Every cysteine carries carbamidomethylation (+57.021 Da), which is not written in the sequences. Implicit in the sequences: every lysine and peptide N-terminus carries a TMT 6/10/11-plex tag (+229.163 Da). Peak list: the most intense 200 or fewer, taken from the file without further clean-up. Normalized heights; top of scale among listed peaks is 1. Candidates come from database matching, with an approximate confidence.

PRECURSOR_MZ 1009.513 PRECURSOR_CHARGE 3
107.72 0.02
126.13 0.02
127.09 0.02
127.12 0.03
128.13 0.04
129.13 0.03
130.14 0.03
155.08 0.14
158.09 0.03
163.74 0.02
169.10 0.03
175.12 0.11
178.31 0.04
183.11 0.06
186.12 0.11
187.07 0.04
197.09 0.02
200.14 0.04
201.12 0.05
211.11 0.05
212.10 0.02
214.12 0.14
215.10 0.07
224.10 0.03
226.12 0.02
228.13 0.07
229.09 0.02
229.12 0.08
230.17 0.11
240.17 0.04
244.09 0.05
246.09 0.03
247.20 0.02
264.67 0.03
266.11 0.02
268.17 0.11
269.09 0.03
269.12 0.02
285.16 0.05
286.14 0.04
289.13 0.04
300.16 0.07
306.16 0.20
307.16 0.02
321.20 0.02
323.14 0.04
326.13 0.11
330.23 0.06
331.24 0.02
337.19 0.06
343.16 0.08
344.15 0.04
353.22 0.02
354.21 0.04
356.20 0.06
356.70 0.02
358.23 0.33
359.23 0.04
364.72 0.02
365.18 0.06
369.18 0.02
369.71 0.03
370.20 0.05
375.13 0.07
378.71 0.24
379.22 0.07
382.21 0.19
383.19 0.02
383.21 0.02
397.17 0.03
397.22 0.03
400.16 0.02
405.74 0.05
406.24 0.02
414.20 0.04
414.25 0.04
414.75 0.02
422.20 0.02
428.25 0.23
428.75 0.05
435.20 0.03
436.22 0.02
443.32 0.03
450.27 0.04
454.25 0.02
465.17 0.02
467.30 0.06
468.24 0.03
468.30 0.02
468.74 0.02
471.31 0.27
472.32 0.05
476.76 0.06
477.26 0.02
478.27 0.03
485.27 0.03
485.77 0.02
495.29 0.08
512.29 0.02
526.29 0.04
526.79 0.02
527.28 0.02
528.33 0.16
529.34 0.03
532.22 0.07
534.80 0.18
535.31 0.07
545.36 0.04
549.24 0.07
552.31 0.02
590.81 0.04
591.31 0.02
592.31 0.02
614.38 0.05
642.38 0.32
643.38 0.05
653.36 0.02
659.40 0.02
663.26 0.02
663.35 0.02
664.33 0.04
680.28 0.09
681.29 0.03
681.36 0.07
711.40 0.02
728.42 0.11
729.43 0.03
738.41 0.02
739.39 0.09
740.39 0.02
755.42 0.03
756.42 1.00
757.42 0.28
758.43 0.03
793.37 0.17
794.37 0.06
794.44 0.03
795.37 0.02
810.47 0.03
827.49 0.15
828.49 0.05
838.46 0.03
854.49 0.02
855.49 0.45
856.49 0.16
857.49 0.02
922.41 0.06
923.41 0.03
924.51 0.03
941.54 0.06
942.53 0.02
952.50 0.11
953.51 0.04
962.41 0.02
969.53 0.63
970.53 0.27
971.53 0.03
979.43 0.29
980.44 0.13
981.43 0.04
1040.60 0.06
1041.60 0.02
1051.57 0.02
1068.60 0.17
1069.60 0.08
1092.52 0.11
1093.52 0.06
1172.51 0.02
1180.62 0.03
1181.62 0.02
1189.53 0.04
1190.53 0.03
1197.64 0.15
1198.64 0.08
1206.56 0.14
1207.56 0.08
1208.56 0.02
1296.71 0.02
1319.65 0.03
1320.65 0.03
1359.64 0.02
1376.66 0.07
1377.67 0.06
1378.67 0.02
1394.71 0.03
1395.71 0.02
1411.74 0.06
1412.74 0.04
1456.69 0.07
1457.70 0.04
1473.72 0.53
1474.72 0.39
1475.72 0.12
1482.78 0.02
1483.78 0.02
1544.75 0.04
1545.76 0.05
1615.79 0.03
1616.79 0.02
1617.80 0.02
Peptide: QLGNNVNVEVDAAPGLNLGEIMNEMR (confidence 0.99)
Modified residues: only the fixed ones; Elemental formula: C124[13C]4H213N36[15N]O43S2; Explained intensity: 80%; Protein match: Keratin, type I cytoskeletal 20 (Krt20, Q9D312); Taxon: Mus musculus; Observed mass: 3025.517 Da
Fragment assignments: 756.42 [b(5)]; 969.53 [b(7)]; 1473.72 [y(13)]; 855.49 [b(6)]; 1474.72 [y(13) 13C]; 358.23 [b(1)]; 642.38 [b(4)]; 979.43 [y(8)]; 757.42 [b(5) 13C]; 970.53 [b(7) 13C]; 471.31 [b(2)]; 306.16 [y(2)]; 382.21 [int. PGLN]; 793.37 [y(6)]; 1068.60 [b(8)]; 856.49 [b(6) 13C]; 528.33 [b(3)]; 827.49 [a(6)]; 1197.64 [b(9)]; 155.08 [int. PG]; 1206.56 [y(10)]; 214.12 [int. NV]; 980.44 [y(8) 13C]; 1475.72 [y(13) 13C2]; 175.12 [y(1)]; 230.17 [whole tag]; 186.12 [int. NV-CO]; 952.50 [b(7)-NH3]; 268.17 [int. PGL]; 1092.52 [y(9)]; 728.42 [a(5)]; 326.13 [int. EVD-H2O]; 680.28 [y(5)]; 739.39 [b(5)-NH3]; 1198.64 [b(9) 13C]; 495.29 [int. PGLNL]; 1069.60 [b(8) 13C]; 343.16 [int. NVE]; 229.12 [int. VE]; 1207.56 [y(10) 13C]; 1376.66 [y(12)]; 300.16 [int. LGE]; 1456.69 [y(13)-NH3]; 375.13 [int. MNE]; 228.13 [int. LN]; 549.24 [y(4)]; 532.22 [y(4)-NH3]; 215.10 [int. VD]; 922.41 [y(7)]; 330.23 [a(1)]; 1411.74 [b(11)]; 1093.52 [y(9) 13C]; 941.54 [a(7)]; 1040.60 [a(8)]; 1377.67 [y(12) 13C]; 794.37 [y(6) 13C]; 643.38 [b(4) 13C]; 285.16 [int. LGN]; 244.09 [int. NE]; 614.38 [a(4)]; 211.11 [int. VE-H2O]; 201.12 [int. VE-CO]; 828.49 [a(6) 13C]; 1545.76 [y(14) 13C]; 472.32 [b(2) 13C]; 289.13 [y(2)-NH3]; 414.20 [int. NLGE]; 1412.74 [b(11) 13C]; 1544.75 [y(14)]; 981.43 [y(8) 13C2]; 1189.53 [y(10)-NH3]; 1457.70 [y(13)-NH3 13C]; 359.23 [b(1) 13C]; 187.07 [int. DA]; 286.14 [int. VDA]; 128.13 [reporter]; 953.51 [b(7)-NH3 13C]; 344.15 [int. EVD]; 200.14 [int. LN-CO]; 169.10 [int. AP]; 443.32 [a(2)]; 435.20 [y(3)]; 1180.62 [b(9)-NH3]; 1615.79 [y(15)]; 127.12 [reporter]; 971.53 [b(7) 13C2]; 1190.53 [y(10)-NH3 13C]; 130.14 [reporter]; 838.46 [b(6)-NH3]; 1319.65 [y(11)]; 1320.65 [y(11) 13C]; 1394.71 [b(11)-NH3]; 129.13 [reporter]; 246.09 [int. MN]; 758.43 [b(5) 13C2]; 529.34 [b(3) 13C]; 729.43 [a(5) 13C]; 923.41 [y(7) 13C]; 158.09 [y(1)-NH3]; 681.29 [y(5) 13C]; 226.12 [int. APG]; 383.21 [int. PGLN 13C]; 1395.71 [b(11)-NH3 13C]; 1041.60 [a(8) 13C]; 1482.78 [b(12)]; 1483.78 [b(12) 13C]; 1208.56 [y(10) 13C2]; 1051.57 [b(8)-NH3]; 1378.67 [y(12) 13C2]; 307.16 [y(2) 13C]; 229.09 [int. NN]; 126.13 [reporter]; 1616.79 [y(15) 13C]; 962.41 [y(8)-NH3]; 857.49 [b(6) 13C2]; 663.26 [y(5)-NH3]; 1181.62 [b(9)-NH3 13C]; 1359.64 [y(12)-NH3]; 740.39 [b(5)-NH3 13C]; 1296.71 [b(10)]; 127.09 [int. PG-CO]; 795.37 [y(6) 13C2]; 552.31 [int. PGLNLG]; 942.53 [a(7) 13C]; 1617.80 [y(15) 13C2]; 331.24 [a(1) 13C]; 738.41 [b(5)-H2O]

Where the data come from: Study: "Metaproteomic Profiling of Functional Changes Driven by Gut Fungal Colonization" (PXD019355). The sample was sourced from Mus musculus. Proteins were proteolysed with trypsin. Acquisition: HCD on Orbitrap Fusion Lumos.